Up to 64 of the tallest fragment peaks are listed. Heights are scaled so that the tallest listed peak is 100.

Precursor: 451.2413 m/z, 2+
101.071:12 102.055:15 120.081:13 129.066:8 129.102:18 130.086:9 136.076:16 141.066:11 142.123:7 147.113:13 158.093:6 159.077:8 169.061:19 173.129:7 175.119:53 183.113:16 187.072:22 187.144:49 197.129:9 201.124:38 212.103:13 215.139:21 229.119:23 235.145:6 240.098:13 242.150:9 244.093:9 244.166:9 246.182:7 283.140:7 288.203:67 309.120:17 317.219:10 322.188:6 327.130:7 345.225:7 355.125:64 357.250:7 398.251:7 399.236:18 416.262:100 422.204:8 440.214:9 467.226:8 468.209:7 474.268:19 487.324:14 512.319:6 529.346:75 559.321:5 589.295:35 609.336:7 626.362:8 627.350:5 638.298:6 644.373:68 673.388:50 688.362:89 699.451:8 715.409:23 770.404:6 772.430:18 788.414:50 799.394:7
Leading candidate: EGADLQLR, very high
Calculated monoisotopic mass: 900.4665 Da
Matched intensity: 54%
Bond coverage: 7 of 7
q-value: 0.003
Measured neutral mass: 900.468 Da
Annotated peaks:
  101.071 immonium Q
  102.055 a1+
  129.066 internal GA
  158.093 y1-NH3+
  159.077 a2+
  169.061 b2-H2O+
  175.119 y1+
  187.072 b2+
  201.124 internal DL-CO
  229.119 internal DL
  240.098 b3-H2O+
  242.150 internal LQ
  244.093 internal GAD
  288.203 y2+
  355.125 b4-H2O+
  398.251 y3-H2O+
  399.236 y3-NH3+
  416.262 y3+
  468.209 b5-H2O+
  512.319 y4-NH3+
  529.346 y4+
  626.362 y5-H2O+
  627.350 y5-NH3+
  644.373 y5+
  715.409 y6+
  772.430 y7+

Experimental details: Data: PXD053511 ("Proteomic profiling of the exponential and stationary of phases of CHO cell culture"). The sample was sourced from Cricetulus griseus. Recorded for this sample: strain: CHO-K1GS (non-antibody producing); material: cell pellet; medium: CD FortiCHO with 4 mM L-glutamine; treatment: cycloheximide before harvest; dose: 100 µg/ml for 5 min; time: 96 h (exponential phase). Digested with trypsin. Measured on Orbitrap Eclipse (HCD).